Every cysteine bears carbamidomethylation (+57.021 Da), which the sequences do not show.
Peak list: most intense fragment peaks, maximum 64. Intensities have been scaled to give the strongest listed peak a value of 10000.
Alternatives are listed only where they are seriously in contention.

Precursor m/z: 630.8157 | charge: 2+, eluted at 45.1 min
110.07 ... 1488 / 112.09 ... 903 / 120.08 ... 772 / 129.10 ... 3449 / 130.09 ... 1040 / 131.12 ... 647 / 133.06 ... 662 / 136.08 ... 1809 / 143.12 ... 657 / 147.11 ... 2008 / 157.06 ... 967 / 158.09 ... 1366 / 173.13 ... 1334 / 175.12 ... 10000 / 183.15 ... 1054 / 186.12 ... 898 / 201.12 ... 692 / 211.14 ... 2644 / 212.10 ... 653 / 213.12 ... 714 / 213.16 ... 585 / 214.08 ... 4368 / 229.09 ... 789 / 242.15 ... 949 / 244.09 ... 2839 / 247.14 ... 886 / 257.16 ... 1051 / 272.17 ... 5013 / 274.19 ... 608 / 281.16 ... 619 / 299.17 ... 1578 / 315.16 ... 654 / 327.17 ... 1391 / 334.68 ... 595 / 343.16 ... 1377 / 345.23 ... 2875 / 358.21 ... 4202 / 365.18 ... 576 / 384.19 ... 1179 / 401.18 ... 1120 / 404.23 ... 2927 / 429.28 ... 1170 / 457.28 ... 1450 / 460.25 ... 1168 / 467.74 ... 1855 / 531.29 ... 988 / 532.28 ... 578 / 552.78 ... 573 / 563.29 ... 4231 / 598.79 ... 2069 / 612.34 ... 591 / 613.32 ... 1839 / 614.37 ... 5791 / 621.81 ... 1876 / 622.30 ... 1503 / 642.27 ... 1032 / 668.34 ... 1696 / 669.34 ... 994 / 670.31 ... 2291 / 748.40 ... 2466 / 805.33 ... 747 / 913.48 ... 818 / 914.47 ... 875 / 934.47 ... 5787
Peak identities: 147.11 = y1 +K; 365.18 = y3 +SM; 563.29 = y5 +PT; 748.40 = y7 +GK; 934.47 = y9 +GE; 467.74 = y9^2; 552.78 = y11^2 +GL; 157.06 = b1 +[Formyl]-Q; 214.08 = b2 +G; 327.17 = b3 +L; 384.19 = b4 +G; 129.10 = y1-H2O; 130.09 = y1-NH3; 299.17 = a3; 621.81 = parent-H2O^2; 622.30 = parent-NH3^2; 244.09 = int(GEG); 315.16 = int(EGK)
Possible identities:
1) [Formyl]-QGLGEGKPTSMK, very likely, 90%
PTMs: formylation on the N-terminus
Formula: C52H89N15O19S
Theoretical neutral mass: 1259.6180 Da
Precursor error: -0.9 ppm
Share of listed intensity explained: 34%
Bond coverage: 8 of 11
Taxon: Mus musculus
Neutral mass: 1259.617 Da
Stretches of unproven order: G6-K7, P8-T9, S10-M11

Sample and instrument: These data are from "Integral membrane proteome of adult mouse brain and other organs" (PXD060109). The sample analysed here came from Mus musculus. The enzyme used for digestion was trypsin.